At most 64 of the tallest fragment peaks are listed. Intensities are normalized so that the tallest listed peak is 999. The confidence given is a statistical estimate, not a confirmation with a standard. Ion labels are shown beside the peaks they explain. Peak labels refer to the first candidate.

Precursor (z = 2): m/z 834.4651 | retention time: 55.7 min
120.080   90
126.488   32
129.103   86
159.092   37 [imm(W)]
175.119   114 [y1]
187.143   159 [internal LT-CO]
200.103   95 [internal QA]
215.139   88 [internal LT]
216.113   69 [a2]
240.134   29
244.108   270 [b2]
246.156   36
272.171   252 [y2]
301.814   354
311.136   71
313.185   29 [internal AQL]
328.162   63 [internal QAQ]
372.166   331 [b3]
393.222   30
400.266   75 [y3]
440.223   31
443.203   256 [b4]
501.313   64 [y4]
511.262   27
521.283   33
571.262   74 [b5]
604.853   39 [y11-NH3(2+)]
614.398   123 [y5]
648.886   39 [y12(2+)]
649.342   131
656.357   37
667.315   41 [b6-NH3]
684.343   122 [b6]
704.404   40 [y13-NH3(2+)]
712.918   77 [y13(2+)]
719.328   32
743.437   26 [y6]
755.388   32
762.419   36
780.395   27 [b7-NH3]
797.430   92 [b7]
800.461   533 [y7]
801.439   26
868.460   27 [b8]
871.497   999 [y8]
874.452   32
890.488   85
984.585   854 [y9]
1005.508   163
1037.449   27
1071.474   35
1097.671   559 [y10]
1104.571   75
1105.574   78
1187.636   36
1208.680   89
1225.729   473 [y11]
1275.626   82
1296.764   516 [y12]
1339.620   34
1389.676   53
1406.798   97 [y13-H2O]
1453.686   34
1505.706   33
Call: GWQAQLIAGELTKPR (confidence 99%)
Mods: none
Theoretical neutral mass: 1666.9155 Da
Precursor mass error: +0.1 ppm
Explained intensity: 77%
From protein: Pyrroloquinoline quinone-dependent pyranose dehydrogenase beta-propeller domain-containing protein (SMACR_09305, A0A8S8ZWW0)
Measured neutral mass: 1666.916 Da
Specificity: one end was not made by the enzyme
Residues the ladder does not order: G1-W2

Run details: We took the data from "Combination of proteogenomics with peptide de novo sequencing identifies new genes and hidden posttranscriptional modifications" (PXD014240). Organism: Sordaria macrospora. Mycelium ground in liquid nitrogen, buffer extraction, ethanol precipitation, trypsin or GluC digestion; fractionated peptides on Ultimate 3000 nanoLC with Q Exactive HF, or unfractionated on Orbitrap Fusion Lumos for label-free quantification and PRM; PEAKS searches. Sample conditions: strain: R19027 (wild type); genotype: wild type; genome: PRJNA391581; material: mycelium; time: 7 days; medium: BMM liquid medium; method: trypsin digestion, pH 8. Digestion was done with trypsin.